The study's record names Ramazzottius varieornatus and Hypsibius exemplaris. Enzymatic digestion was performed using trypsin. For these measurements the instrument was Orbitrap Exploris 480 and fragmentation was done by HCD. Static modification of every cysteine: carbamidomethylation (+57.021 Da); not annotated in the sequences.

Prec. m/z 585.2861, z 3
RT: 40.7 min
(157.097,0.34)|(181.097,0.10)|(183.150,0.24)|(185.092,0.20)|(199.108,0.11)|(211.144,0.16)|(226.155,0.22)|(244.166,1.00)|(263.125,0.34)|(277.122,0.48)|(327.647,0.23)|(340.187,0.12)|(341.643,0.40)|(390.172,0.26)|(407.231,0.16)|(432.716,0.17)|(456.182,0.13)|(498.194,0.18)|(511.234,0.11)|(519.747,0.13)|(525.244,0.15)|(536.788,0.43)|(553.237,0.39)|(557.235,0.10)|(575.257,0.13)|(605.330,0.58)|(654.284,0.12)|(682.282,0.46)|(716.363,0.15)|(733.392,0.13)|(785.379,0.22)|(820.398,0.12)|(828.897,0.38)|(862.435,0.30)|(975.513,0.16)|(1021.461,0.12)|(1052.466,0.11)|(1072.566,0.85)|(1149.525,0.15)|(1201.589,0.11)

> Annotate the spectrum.
y2 244.166
y3 407.231
y5 605.330
y6 733.392
y7 862.435
y8 975.513
y9 1072.566
y9^2 536.788
y14^2 785.379
y15^2 828.897
b2 185.092
b6 553.237
b6^2 277.122
b7 682.282
b7^2 341.643
b8^2 390.172
b10 1021.461
b10^2 511.234
b11 1149.525
b11^2 575.257
y2-H2O 226.155
y6-NH3 716.363
a2 157.097
a6 525.244
a7 654.284
int PT-H2O 181.097
int PL-CO 183.150
int PT 199.108
int PL 211.144
int EPL 340.187

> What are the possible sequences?
- PSSSGHEPLEQPTYPK, 99%

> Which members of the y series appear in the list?
y2, y3, y5, y6, y7, y8, y9, y14 and y15.

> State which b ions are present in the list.
b2, b6, b7, b8, b10 and b11.

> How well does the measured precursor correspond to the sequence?
Taking 585.2846 as the calculated m/z, the error equals +2.6 ppm.

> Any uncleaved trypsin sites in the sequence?
There are none.